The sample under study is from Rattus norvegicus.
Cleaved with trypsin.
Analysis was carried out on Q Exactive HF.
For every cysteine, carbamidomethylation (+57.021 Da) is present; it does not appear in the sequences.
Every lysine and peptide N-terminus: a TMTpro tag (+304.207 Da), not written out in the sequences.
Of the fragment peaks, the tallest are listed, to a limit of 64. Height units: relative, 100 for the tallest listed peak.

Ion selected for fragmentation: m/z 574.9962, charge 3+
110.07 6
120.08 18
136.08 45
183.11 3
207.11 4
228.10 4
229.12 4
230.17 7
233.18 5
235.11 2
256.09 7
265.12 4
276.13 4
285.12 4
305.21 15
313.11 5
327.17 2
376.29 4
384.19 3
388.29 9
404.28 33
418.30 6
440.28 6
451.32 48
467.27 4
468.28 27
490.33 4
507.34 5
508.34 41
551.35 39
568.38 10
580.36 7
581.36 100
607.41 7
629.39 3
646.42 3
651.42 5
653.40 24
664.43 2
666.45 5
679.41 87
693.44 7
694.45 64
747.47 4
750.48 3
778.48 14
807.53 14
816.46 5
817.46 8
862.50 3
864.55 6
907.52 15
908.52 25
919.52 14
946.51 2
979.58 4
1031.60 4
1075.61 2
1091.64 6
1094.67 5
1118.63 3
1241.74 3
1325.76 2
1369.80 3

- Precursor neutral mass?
  A neutral mass of 1721.967 Da follows from (m/z − 1.00728) × 3.

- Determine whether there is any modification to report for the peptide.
  No, none to report.

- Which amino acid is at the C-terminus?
  Lysine, symbol K.

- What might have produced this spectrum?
  VFQVEYAMK
Probability: 0.99

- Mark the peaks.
  immonium F 120.08; immonium Y 136.08; internal YA-CO 207.11; internal VE 229.12; internal YA 235.11; internal FQ 276.13; tag ion 305.21; a1+ 376.29; b1+ 404.28; y1+ 451.32; b2+ 551.35; a3+ 651.42; y3+ 653.40; b3+ 679.41; a4+ 750.48; b4+ 778.48; y4+ 816.46; b5+ 907.52

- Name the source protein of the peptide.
  Proteasome subunit alpha type-3 (Psma3, P18422), residues 21 to 29; the same sequence is also encoded elsewhere (other genes: 2).

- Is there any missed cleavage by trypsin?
  No missed sites.

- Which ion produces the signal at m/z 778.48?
  mz=778.48; ion=b4+; description=the first 4 residues (VFQV), charge 1+